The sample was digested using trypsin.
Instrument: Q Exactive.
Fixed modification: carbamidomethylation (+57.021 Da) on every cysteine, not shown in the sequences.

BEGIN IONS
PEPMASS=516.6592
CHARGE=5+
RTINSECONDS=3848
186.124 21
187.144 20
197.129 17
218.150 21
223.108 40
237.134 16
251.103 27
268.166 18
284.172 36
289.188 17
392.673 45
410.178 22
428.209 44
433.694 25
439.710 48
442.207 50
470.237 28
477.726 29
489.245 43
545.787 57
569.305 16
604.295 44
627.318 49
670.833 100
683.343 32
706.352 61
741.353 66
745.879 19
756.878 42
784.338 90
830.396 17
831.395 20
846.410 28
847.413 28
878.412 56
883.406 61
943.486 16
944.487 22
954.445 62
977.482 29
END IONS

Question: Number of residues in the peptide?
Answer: 24 residues in total.

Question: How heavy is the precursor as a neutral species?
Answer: Subtract 1.00728 from the m/z and multiply the result by 5: 2578.260 Da.

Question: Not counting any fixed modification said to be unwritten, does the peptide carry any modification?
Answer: None.

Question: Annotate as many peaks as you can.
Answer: 218.150 = y2+, 223.108 = internal SY-CO, 237.134 = internal VH, 251.103 = internal SY, 289.188 = y3+, 392.673 = b7++, 410.178 = b4+, 433.694 = b8-NH3++, 439.710 = y8++, 442.207 = b8++, 477.726 = b9++, 489.245 = y9++, 545.787 = y10++, 604.295 = y6+, 627.318 = y11++, 670.833 = y12++, 706.352 = y13++, 741.353 = y7+, 756.878 = y14++, 784.338 = b7+, 878.412 = y8+, 883.406 = b8+, 954.445 = b9+, 977.482 = y9+

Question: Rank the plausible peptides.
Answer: SGQHPYNVALTASYIVHHGEEAAK
How sure: 99%

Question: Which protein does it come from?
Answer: Extracellular solute-binding protein, family 1 (Pden_4447, A1BAG7), residues 155 to 178.

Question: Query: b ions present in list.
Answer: b4, b7, b8 and b9.

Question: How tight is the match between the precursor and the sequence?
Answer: theoretical_mz=516.6586; error=+1.2 ppm.